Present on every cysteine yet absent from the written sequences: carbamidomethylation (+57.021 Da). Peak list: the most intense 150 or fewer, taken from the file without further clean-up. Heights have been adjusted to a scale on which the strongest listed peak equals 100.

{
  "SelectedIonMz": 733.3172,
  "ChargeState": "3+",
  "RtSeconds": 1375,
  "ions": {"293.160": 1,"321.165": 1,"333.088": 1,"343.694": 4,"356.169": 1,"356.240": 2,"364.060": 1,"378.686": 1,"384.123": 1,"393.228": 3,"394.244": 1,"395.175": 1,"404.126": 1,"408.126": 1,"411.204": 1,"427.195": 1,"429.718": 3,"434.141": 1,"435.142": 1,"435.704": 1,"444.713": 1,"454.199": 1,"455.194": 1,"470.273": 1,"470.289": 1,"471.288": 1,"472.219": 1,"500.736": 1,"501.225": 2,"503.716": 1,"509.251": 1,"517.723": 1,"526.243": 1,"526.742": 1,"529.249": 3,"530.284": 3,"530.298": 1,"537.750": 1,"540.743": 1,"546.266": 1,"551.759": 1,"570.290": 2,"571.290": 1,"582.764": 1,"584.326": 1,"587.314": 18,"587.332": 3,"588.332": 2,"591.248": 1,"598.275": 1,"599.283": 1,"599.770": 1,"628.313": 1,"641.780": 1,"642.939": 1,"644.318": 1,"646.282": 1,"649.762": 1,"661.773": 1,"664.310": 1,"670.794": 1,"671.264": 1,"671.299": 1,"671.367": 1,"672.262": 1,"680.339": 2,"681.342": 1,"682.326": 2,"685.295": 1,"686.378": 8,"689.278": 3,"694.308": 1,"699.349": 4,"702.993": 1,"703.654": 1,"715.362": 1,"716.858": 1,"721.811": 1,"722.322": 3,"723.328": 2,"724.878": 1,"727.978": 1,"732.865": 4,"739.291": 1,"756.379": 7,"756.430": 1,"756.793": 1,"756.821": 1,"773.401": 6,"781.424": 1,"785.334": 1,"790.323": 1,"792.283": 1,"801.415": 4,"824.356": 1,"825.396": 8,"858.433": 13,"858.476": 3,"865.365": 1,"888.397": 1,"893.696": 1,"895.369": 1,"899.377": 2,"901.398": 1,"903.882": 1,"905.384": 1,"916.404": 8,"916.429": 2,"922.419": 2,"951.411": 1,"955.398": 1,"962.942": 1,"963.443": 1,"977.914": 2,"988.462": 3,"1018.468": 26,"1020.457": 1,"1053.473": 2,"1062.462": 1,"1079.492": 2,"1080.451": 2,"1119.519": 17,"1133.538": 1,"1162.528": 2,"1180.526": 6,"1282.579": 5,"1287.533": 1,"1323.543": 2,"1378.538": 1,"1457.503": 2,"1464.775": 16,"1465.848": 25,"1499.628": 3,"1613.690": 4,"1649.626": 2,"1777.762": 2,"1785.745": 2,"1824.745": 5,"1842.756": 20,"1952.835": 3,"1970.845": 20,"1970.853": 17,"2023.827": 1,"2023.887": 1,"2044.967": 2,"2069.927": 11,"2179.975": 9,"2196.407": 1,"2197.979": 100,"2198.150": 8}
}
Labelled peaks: 393.228 (y3); 530.284 (y4); 587.314 (y5); 686.378 (y6); 343.694 (y6 2+); 801.415 (y7); 858.433 (y8); 429.718 (y8 2+); 1018.468 (y9); 1119.519 (y10); 1282.579 (y11); 721.811 (y12 2+); 1499.628 (y13); 1785.745 (y16); 1842.756 (y17); 1970.845 (y18); 2069.927 (y19); 356.240 (b4); 470.273 (b6); 584.326 (b7); 699.349 (b8); 756.379 (b9); 378.686 (b9 2+); 916.404 (b10); 1079.492 (b11); 1180.526 (b12); 756.793 (b15 2+); 1952.835 (b19); 2023.887 (b20); 570.290 (y5-NH3); 500.736 (y9-H2O 2+); 501.225 (y9-NH3 2+); 1824.745 (y17-H2O); 682.326 (b8-NH3); 899.377 (b10-NH3); 1062.462 (b11-NH3); 1162.528 (b12-H2O); 1323.543 (b13-NH3); 661.773 (b13-H2O 2+); 2197.979 (p); 333.088 (DGC internal); 434.141 (TCGD internal); 571.290 (y5-NH3 isotope)
Leading candidate: GAVKGGNDGCYTCGDVGHFAR 0.99
Modifications: only the fixed ones; Elemental formula: C90H136N30O31S2; Calculated mass: 2196.9429 Da; Backbone bonds with an ion: 19 of 20; Precursor neutral mass: 2196.930 Da; Stretches of unproven order: G1-A2

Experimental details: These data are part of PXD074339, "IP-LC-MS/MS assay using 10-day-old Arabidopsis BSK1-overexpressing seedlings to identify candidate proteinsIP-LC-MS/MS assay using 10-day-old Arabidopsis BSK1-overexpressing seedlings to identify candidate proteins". Taxon: Arabidopsis thaliana. Recorded for this sample: material: seedlings; time: 10 days; extract: anti-GFP immunoprecipitation. Proteins were cut into peptides with trypsin. The mass spectrometer used was timsTOF Pro, with CID as the fragmentation method.